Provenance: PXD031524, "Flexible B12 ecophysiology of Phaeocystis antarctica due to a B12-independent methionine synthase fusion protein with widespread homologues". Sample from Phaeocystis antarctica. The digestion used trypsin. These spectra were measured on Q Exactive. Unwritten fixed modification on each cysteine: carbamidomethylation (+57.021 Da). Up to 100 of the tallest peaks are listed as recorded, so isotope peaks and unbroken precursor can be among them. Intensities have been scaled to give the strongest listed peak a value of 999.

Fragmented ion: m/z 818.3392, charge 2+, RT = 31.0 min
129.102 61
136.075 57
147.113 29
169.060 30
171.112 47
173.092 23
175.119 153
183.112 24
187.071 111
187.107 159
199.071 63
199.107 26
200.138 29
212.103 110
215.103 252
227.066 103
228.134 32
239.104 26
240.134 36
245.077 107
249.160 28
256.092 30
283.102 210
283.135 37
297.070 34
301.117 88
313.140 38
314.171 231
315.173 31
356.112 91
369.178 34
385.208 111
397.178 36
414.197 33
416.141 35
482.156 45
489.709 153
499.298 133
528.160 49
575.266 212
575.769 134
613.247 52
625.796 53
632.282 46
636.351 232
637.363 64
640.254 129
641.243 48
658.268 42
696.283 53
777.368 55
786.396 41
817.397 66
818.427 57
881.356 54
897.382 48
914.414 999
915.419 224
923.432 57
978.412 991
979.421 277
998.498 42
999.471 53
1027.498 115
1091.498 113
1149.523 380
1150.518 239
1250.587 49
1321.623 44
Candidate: EDEGNLPNANM[Oxidation]EMR 60%; alternatively EDEGNLPNANMEM[Oxidation]R 30%
Localization is not certain.
Protein's organism: Phaeocystis antarctica
Labelled peaks under the best match: y1 = 175.119, y5 = 696.283, y7 = 881.356, y8 = 978.412, y8²⁺ = 489.709, y9 = 1091.498, b2 = 245.077, b6 = 658.268, y5-CH4SO = 632.282, y8-CH4SO = 914.414, y9-CH4SO = 1027.498, b2-H2O = 227.066, b3-H2O = 356.112, b5-NH3 = 528.160, b6-H2O = 640.254, b6-NH3 = 641.243, int EGN-H2O = 283.102, int EGN = 301.117, int EGNL = 414.197, int DEGN = 416.141, y8-CH4SO 13C = 915.419, y8 13C = 979.421